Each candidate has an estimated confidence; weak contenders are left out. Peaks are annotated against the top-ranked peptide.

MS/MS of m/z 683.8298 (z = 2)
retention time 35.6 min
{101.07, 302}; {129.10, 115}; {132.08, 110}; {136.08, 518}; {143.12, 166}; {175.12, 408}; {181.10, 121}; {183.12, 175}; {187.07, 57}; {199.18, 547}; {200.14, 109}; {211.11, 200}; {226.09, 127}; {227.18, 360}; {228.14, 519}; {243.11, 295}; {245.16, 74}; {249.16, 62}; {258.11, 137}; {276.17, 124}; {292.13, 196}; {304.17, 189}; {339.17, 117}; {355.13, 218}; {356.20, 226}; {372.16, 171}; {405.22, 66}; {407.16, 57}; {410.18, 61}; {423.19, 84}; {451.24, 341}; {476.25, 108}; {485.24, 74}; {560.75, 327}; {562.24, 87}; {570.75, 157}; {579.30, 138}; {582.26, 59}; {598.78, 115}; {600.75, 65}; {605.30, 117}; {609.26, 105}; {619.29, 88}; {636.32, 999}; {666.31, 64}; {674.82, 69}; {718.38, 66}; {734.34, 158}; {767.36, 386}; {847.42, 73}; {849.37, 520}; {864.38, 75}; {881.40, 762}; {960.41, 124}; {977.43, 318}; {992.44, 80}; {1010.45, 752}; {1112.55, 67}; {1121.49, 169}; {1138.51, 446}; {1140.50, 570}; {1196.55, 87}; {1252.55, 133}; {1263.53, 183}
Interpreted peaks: y1 +R at 175.12, y2 +E at 304.17, y3 +F at 451.24, y4 +Q at 579.30, y5 +G at 636.32, y6 +M at 767.36, y7 +N at 881.40, y8 +E at 1010.45, y9 +Q at 1138.51, y10 +N at 1252.55, b2 +IN at 228.14, b3 +Q at 356.20, b4 +E at 485.24, y5-NH3 at 619.29, y7-NH3 at 864.38, y8-H2O at 992.44, y9-NH3 at 1121.49, y9-H2O++ at 560.75, b2-NH3 at 211.11, b3-NH3 at 339.17, b5-NH3 at 582.26, a2 at 200.14, int. NQ at 243.11, int. QE at 258.11, int. NQE at 372.16, Imm-Q at 101.07
Proposed sequence: INQENMGQFER picked at isotope +1
Estimated confidence: 90%
Runners-up: GIGEYETHTGFR [5%]
The fragments do not clearly separate these candidates.
Modifications: none
Formula: C56H88N18O20S
Calculated monoisotopic mass: 1364.6143 Da
Observed mass: 1365.645 Da (M+1 peak)
Order not shown by the fragments: none

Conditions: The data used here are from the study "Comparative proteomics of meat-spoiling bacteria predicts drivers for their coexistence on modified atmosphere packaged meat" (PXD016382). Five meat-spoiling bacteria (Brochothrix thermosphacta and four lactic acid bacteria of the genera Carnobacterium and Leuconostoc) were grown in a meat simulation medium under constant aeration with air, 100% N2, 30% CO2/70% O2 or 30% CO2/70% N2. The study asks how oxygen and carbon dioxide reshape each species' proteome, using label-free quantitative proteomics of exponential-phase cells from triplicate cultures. The sample: material: bacterial cells; medium: meat simulation medium; time: exponential growth phase. Protein digestion was performed with trypsin. Mass spectrometer Q Exactive HF-X, fragmentation HCD.